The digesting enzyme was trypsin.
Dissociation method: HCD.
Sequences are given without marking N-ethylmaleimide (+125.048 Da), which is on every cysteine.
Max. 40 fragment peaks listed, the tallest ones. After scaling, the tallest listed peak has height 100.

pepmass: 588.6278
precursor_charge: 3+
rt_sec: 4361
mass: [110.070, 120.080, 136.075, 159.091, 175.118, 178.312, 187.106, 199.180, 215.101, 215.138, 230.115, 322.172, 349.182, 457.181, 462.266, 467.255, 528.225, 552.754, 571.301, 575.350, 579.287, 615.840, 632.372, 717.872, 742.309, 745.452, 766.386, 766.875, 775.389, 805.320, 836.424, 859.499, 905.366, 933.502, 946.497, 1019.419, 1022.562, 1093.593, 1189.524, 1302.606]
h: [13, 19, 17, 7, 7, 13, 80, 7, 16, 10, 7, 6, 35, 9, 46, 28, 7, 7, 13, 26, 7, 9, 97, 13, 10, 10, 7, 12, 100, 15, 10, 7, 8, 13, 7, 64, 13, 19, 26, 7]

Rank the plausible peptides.
DVDGFHAYNIGLLSSR (99%)

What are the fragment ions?
110.07 -> Imm-H, 120.08 -> Imm-F, 136.08 -> Imm-Y, 175.12 -> y1+, 187.11 -> a2+, 215.10 -> b2+, 349.18 -> y3+, 457.18 -> int DGFH, 462.27 -> y4+, 575.35 -> y5+, 615.84 -> y11++, 632.37 -> y6+, 717.87 -> y13++, 742.31 -> b7+, 745.45 -> y7+, 766.39 -> y14-H2O++, 766.88 -> y14-NH3++, 775.39 -> y14++, 859.50 -> y8+, 905.37 -> b8+, 1019.42 -> b9+, 1022.56 -> y9+, 1093.59 -> y10+, 1189.52 -> b11+, 1302.61 -> b12+

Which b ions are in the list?
b2, b7, b8, b9, b11 and b12.

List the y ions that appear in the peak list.
y1, y3, y4, y5, y6, y7, y8, y9, y10, y11, y13 and y14.